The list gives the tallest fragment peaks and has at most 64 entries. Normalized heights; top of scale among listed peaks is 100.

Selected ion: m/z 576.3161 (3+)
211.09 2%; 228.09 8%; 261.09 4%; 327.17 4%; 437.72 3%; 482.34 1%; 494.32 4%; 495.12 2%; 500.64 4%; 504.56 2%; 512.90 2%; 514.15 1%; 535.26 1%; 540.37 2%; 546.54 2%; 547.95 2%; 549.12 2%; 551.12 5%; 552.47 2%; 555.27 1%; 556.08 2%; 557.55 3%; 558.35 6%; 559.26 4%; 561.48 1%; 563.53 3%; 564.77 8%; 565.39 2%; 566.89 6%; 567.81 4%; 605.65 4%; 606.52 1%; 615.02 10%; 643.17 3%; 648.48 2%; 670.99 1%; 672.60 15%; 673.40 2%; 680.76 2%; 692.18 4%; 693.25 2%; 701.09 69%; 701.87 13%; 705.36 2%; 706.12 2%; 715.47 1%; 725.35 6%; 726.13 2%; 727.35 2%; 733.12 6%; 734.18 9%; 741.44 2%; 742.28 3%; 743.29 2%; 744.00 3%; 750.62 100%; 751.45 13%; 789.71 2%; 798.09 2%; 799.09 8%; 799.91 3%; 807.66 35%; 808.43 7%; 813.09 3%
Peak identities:
228.09: b2
261.09: y2
327.17: b3
437.72: y7++
494.32: y8++
615.02: y10++
672.60: y11++
701.09: y12++
734.18: b13++
750.62: y13++
807.66: y14++
Interpretation: INVGDQLIEQLKDNK (prob. 99%)
Modifications: none
Theoretical neutral mass: 1725.9261 Da
Intensity explained: 61%
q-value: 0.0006
Measured neutral mass: 1725.926 Da
Residues the ladder does not order: Q6-L7, E9-D13, N14-K15

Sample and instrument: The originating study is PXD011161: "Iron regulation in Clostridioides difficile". Taxon: Clostridioides difficile 050-P50-2011. The sample: material: cells (cytoplasmic proteome); genotype: wild type; treatment: low iron; dose: 0.2 µM iron; time: exponential growth phase; medium: Clostridium difficile minimal medium (CDMM). The peptides come from proteins digested with trypsin. The measurements used LTQ Orbitrap Elite as the mass spectrometer and CID for fragmentation. The fragment scans are low resolution (about ±0.5 m/z).